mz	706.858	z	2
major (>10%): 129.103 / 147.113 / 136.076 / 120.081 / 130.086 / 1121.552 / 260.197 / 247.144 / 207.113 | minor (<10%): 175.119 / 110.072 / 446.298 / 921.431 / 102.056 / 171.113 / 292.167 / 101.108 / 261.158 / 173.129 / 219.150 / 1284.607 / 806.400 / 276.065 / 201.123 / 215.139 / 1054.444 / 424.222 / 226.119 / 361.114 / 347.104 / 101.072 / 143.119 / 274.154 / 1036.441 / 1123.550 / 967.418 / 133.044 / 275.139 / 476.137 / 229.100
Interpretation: KYSIDC[+57.0215]AESVIK (very strong, 99%)
Modifications: carbamidomethylation on C6 | Intensity explained: 72% | Bond coverage: 8 of 11 | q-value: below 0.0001 | Precursor neutral mass: 1411.701 Da
Annotated peaks:
- a(1), 101.108
- immonium E, 102.056
- y(1)-H2O, 129.103
- y(1)-NH3, 130.086
- immonium C(cam), 133.044
- immonium Y, 136.076
- y(1), 147.113
- internal SI-CO, 173.129
- internal SI, 201.123
- y(2), 260.197
- b(2)-H2O, 274.154
- b(2)-NH3, 275.139
- internal DC[+57.0215], 276.065
- b(2), 292.167
- internal DC[+57.0215]A, 347.104
- y(4), 446.298
- y(7), 806.400
- y(8), 921.431
- b(8), 967.418
- b(9)-H2O, 1036.441
- b(9), 1054.444
- y(10), 1121.552
- y(11), 1284.607

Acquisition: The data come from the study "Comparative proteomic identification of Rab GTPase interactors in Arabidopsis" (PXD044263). Derived from Arabidopsis thaliana. Sample details: strain: Col-0; material: roots; treatment: naphthyl acetic acid; dose: 5 µM; time: 3 days after treatment (17 days growth); medium: 0.3x Murashige and Skoog, 1% sucrose, liquid; extract: anti-GFP co-immunoprecipitation of crosslinked microsomes. Protease: trypsin. The experiment used Q Exactive as its mass spectrometer.